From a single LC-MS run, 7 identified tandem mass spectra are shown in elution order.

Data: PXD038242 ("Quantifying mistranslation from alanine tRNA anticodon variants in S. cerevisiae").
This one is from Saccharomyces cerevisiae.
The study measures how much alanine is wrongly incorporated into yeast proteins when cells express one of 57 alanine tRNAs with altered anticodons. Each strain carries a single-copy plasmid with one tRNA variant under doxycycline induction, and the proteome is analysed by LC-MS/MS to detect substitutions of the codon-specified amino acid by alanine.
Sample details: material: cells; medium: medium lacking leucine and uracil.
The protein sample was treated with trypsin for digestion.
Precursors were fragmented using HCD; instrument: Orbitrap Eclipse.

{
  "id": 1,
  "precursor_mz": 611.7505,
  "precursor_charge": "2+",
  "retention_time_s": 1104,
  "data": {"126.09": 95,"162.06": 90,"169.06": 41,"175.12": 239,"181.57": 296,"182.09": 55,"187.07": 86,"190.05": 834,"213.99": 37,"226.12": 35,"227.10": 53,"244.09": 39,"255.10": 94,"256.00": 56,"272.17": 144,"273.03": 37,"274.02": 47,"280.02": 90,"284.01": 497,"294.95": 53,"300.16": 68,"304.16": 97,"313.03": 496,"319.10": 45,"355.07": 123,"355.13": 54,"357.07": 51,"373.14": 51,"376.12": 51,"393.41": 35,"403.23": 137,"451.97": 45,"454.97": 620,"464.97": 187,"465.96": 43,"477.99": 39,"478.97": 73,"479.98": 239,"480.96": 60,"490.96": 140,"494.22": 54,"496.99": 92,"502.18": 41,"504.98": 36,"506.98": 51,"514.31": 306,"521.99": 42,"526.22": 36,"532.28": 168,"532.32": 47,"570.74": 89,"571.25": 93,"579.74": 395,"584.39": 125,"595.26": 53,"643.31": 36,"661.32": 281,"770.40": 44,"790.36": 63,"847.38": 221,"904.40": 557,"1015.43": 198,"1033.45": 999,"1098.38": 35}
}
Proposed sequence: [Acetyl]-M[Oxidation]EGGEEEVER (prob. 99%)
Taxon: Saccharomyces cerevisiae | Order not shown by the fragments: none
Ion assignments: y1 175.12, y2 304.16, y3 403.23, y4 532.28, y5 661.32, y6 790.36, y7 847.38, y8 904.40, y9 1033.45, b1 190.05, b2 319.10, b3 376.12, y5-H2O 643.31, y9-H2O 1015.43, b2-CH4SO 255.10, a1 162.06, int(EG-H2O) 169.06, int(EG) 187.07, int(EGG) 244.09, int(EGGE) 373.14

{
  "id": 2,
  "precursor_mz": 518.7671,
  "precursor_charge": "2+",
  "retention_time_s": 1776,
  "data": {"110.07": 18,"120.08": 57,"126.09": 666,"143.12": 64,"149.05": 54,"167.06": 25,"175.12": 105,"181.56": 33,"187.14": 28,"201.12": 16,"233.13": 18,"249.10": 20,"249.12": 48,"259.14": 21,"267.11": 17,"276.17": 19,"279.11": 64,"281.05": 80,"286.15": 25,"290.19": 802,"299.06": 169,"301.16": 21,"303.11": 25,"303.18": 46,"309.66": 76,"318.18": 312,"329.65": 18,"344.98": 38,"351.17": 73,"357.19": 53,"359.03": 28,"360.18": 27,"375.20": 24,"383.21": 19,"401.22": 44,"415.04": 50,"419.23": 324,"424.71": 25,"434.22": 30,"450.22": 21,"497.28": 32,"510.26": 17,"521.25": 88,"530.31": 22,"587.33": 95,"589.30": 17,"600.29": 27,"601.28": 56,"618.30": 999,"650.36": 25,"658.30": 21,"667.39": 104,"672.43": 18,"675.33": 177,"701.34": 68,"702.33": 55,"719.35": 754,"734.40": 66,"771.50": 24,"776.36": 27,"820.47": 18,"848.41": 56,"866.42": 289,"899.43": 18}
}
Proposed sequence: K[Acetyl]FTPSMQR (prob. 99%)
Order not shown by the fragments: none
Ion assignments: y1 175.12, y2 303.18, y3 434.22, y4 521.25, y5 618.30, y5 2+ 309.66, y6 719.35, y6 2+ 360.18, y7 866.42, b2 318.18, b3 419.23, y2-NH3 286.15, y5-H2O 600.29, y5-NH3 601.28, y6-H2O 701.34, y6-H2O 2+ 351.17, y7-H2O 848.41, y7-H2O 2+ 424.71, b2-NH3 301.16, b3-H2O 401.22, a1 143.12, a2 290.19, int(FT) 249.12, Imm-F 120.08, Imm-K(ac)-NH3 126.09

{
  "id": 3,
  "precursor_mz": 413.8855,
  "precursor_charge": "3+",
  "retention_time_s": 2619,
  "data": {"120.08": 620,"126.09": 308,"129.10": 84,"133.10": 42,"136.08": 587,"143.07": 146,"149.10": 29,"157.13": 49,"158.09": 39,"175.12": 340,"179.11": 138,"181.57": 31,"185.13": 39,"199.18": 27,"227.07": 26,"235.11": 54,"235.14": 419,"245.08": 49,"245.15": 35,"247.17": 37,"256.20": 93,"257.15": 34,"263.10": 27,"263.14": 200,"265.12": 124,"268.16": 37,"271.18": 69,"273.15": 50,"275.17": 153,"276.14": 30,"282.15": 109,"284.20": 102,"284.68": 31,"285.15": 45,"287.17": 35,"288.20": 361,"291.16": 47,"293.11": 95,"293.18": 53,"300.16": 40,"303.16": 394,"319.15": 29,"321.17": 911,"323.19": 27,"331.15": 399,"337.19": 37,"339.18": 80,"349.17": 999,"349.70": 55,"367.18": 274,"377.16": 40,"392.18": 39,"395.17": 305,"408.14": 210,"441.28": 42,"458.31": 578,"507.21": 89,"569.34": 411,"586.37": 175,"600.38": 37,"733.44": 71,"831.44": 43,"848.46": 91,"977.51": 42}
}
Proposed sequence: VYEDFQK[Acetyl]IR (prob. 99%)
Taxon: Saccharomyces cerevisiae | Order not shown by the fragments: V1-Y2
Ion assignments: y1 175.12, y2 288.20, y3 458.31, y4 586.37, y5 733.44, y6 848.46, y7 977.51, b2 263.14, b3 392.18, b4 507.21, y1-NH3 158.09, y2-NH3 271.18, y3-NH3 441.28, y4-NH3 569.34, y6-NH3 831.44, a2 235.14, int(ED-H2O) 227.07, int(DF-CO) 235.11, int(ED) 245.08, int(K[Acetyl]I-CO) 256.20, int(DF) 263.10, int(YE-CO) 265.12, int(FQ) 276.14, int(K[Acetyl]I) 284.20, int(YE) 293.11, int(YED) 408.14, Imm-F 120.08, Imm-K(ac)-NH3 126.09, Imm-Y 136.08

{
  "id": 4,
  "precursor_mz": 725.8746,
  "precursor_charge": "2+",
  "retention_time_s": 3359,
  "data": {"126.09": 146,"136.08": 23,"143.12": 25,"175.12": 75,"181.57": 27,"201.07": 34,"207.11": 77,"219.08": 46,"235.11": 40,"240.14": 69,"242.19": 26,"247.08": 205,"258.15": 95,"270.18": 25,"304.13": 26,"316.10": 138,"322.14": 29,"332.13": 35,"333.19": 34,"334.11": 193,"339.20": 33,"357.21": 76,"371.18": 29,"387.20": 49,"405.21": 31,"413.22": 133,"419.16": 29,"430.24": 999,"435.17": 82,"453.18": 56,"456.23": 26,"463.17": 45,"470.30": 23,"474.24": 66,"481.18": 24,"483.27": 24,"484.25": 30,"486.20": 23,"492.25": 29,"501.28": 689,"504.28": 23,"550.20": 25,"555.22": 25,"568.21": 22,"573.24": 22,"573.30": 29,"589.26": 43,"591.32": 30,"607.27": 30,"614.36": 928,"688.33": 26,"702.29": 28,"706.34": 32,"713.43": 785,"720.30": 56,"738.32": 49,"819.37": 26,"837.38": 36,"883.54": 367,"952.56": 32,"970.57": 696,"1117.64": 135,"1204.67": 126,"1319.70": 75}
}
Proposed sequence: MDSFSK[Acetyl]VLAPGTR (prob. 99%)
Taxon: Saccharomyces cerevisiae | Order not shown by the fragments: G11-T12
Ion assignments: y1 175.12, y3 333.19, y4 430.24, y5 501.28, y6 614.36, y7 713.43, y8 883.54, y9 970.57, y10 1117.64, y11 1204.67, y12 1319.70, b2 247.08, b3 334.11, b4 481.18, b5 568.21, b6 738.32, b7 837.38, y4-NH3 413.22, y5-H2O 483.27, y5-NH3 484.25, y9-H2O 952.56, b3-H2O 316.10, b4-H2O 463.17, b5-H2O 550.20, b6-H2O 720.30, b7-H2O 819.37, a2 219.08, a4 453.18, int(SF-CO) 207.11, int(SF) 235.11, int(SK[Acetyl]-H2O) 240.14, int(K[Acetyl]V-CO) 242.19, int(SK[Acetyl]) 258.15, int(K[Acetyl]V) 270.18, int(SFS-H2O) 304.13, int(SFS) 322.14, int(LAPG) 339.20, int(SK[Acetyl]V) 357.21, int(FSK[Acetyl]-H2O) 387.20, int(FSK[Acetyl]) 405.21, int(SK[Acetyl]VL) 470.30, int(SFSK[Acetyl]) 492.25, int(FSK[Acetyl]V) 504.28, Imm-K(ac)-NH3 126.09, Imm-K(ac) 143.12

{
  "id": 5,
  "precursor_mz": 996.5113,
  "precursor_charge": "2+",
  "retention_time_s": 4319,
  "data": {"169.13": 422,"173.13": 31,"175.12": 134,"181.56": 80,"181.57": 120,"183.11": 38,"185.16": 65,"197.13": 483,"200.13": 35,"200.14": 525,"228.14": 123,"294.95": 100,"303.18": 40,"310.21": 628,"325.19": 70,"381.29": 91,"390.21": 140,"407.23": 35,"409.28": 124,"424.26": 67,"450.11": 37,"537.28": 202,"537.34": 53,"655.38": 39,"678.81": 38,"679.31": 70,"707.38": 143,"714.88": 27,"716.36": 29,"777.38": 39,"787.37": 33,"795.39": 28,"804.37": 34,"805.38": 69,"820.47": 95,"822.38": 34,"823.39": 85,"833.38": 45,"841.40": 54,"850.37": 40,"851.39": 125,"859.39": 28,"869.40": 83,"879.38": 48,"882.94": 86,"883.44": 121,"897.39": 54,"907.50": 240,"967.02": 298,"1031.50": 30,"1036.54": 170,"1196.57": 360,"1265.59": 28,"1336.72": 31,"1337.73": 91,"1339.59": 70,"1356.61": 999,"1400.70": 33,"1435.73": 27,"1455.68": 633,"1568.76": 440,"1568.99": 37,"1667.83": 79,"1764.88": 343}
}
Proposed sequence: NIPVLVC[Carbamidomethyl]C[Carbamidomethyl]ESLK[Acetyl]FSQR (prob. 99%)
Taxon: Saccharomyces cerevisiae | Order not shown by the fragments: N1-I2
Ion assignments: y1 175.12, y2 303.18, y3 390.21, y4 537.28, y5 707.38, y6 820.47, y7 907.50, y8 1036.54, y9 1196.57, y10 1356.61, y10 2+ 678.81, y11 1455.68, y12 1568.76, y13 1667.83, y14 1764.88, y14 2+ 882.94, b2 228.14, b3 325.19, b4 424.26, b5 537.34, b4-NH3 407.23, a2 200.14, int(PV-CO) 169.13, int(PV) 197.13, int(IPV) 310.21, int(PVLV) 409.28, int(C[Carbamidomethyl]C[Carbamidomethyl]E) 450.11, y14 2+ 13C 883.44

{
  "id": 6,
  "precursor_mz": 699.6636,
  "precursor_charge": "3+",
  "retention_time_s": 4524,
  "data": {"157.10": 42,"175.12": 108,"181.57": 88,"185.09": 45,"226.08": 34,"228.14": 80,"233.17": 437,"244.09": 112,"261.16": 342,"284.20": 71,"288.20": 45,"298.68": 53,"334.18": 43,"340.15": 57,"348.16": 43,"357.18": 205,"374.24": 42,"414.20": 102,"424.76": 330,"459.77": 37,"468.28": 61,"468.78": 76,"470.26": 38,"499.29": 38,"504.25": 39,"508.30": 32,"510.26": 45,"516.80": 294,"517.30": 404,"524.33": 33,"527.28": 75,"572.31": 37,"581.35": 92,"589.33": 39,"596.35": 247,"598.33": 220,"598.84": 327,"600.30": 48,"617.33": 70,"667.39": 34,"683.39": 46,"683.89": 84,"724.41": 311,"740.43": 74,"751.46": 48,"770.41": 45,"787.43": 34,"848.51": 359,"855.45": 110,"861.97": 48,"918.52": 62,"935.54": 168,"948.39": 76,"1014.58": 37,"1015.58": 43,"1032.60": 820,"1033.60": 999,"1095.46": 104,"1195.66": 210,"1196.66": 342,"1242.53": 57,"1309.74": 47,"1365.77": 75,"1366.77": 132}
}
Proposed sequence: M[Oxidation]TGNHLYDFFMGAPLNPR (prob. 90%)
Taxon: Saccharomyces cerevisiae | Order not shown by the fragments: M1-D8, L15-P17
Ion assignments: y1 175.12, y4 499.29, y5 596.35, y5 2+ 298.68, y6 667.39, y7 724.41, y8 855.45, b8 948.39, b9 1095.46, b10 1242.53, b2-CH4SO 185.09

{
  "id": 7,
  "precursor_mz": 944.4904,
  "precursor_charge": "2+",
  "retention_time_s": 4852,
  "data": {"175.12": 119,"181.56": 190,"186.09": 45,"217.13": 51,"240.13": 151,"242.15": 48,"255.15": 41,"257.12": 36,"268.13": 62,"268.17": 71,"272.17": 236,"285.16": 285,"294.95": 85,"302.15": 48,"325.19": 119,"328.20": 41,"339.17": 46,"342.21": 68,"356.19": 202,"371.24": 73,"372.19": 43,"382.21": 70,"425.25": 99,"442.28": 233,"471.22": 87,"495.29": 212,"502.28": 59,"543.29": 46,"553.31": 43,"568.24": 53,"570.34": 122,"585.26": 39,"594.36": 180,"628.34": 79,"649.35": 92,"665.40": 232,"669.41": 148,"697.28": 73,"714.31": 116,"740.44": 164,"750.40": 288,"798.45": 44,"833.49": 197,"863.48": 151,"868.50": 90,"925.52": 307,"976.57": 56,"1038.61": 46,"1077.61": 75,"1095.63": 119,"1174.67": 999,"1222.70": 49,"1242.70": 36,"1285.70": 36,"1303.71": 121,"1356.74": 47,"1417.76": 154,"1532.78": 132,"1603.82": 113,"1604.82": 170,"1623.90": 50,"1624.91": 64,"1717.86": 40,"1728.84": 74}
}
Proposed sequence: K[Acetyl]NADNEPTLITFMVPR (prob. 99%)
Taxon: Saccharomyces cerevisiae | Order not shown by the fragments: none
Ion assignments: y1 175.12, y2 272.17, y3 371.24, y4 502.28, y5 649.35, y6 750.40, y7 863.48, y8 976.57, y9 1077.61, y10 1174.67, y11 1303.71, y12 1417.76, y13 1532.78, y14 1603.82, y15 1717.86, b2 285.16, b3 356.19, b4 471.22, b5 585.26, b6 714.31, y2-NH3 255.15, y11-H2O 1285.70, b2-NH3 268.13, b3-NH3 339.17, b5-NH3 568.24, b6-NH3 697.28, a3 328.20, int(NA) 186.09, y14 13C 1604.82